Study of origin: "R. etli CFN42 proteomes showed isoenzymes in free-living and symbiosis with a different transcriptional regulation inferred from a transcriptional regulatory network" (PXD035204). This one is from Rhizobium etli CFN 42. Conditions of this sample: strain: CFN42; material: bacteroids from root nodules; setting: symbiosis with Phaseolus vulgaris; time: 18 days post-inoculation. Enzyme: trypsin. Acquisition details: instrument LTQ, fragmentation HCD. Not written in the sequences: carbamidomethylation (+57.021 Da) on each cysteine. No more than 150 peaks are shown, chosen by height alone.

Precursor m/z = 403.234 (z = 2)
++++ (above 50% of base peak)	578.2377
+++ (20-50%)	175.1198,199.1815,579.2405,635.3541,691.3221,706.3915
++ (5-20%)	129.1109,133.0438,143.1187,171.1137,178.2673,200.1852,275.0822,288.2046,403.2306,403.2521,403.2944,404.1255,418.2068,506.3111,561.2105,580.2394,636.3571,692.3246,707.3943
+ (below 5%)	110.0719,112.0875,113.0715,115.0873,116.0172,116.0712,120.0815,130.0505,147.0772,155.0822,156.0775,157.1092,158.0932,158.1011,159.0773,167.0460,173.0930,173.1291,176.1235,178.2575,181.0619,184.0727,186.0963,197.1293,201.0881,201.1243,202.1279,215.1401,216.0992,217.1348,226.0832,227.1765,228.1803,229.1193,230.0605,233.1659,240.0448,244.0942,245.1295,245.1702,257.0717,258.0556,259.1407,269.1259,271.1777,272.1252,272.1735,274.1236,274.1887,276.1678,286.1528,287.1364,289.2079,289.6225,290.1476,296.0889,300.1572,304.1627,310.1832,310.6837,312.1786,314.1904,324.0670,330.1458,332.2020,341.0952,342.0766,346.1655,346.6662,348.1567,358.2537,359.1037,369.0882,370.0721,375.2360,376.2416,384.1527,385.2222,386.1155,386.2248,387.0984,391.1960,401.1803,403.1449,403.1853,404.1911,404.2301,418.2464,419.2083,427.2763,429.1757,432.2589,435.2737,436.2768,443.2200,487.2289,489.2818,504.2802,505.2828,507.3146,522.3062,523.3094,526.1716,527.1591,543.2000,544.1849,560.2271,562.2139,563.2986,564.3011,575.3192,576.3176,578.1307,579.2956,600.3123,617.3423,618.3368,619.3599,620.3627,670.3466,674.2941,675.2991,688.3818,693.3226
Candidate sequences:
1) VAEAFIR	0.99
Mods: none; Elemental formula: C37H60N10O10; Protein: Hypothetical conserved protein (RHE_CH01545, Q2K9Y8); Location: 217-223; Species: Rhizobium etli; Precursor neutral mass: 804.453 Da; Order not shown by the fragments: none
Fragment matches: y(1) 175.1198 | y(5) 635.3541 | y(6) 706.3915 | y(4) 506.3111 | a(2) 143.1187 | b(2) 171.1137 | y(6) 13C 707.3943 | y(5) 13C 636.3571 | y(2) 288.2046 | F immonium 120.0815 | y(3) 435.2737 | y(1)-NH3 158.0932 | y(2)-NH3 271.1777 | y(5)-H2O 617.3423 | y(4) 13C 507.3146 | y(1) 13C 176.1235 | y(3)-NH3 418.2464 | AEA internal 272.1252 | EAF internal 348.1567 | y(6)-H2O 688.3818 | R-NH3 immonium 112.0875 | y(1)-H2O 157.1092 | b(3) 300.1572 | y(3) 13C 436.2768 | y(4)-NH3 489.2818 | EAF-H2O internal 330.1458 | y(2) 13C 289.2079